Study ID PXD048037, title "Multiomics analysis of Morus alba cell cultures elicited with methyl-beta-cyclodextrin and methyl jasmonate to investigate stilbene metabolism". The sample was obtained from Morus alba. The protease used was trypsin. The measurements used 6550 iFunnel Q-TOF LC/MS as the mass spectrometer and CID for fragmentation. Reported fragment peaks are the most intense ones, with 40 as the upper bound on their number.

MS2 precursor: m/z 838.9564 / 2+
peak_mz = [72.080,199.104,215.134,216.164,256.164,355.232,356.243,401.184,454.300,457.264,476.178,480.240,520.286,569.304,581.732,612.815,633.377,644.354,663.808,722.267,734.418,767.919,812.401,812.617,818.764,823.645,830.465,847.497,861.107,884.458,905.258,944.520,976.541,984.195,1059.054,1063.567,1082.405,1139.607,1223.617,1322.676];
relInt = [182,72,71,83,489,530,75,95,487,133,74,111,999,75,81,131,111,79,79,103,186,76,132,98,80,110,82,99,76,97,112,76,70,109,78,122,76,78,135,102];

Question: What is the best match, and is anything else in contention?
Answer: (carb)-VLVVC(cam)SELTIPTFR (probable)

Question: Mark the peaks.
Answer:
ion	m/z
imm(V)	72.080
b2	256.164
b3	355.232
b4	454.300
int. ELTI	457.264
int. VC(cam)SE	476.178
y4	520.286
y5	633.377
y6	734.418
y13++	767.919
b7-H2O	812.401
y7-NH3	830.465
y7	847.497
y8	976.541
y9	1063.567
b10-H2O	1139.607
y10	1223.617
y11	1322.676

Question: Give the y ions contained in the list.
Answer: y4, y5, y6, y7, y8, y9, y10, y11 and y13.

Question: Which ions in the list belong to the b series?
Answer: b2, b3 and b4.

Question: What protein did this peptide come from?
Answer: Chalcone synthase 3 (CHS3, A0A0M3STX2), residues 192 to 205; the same sequence is also encoded elsewhere (other genes: 9).

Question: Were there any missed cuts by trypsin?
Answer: Count: 0.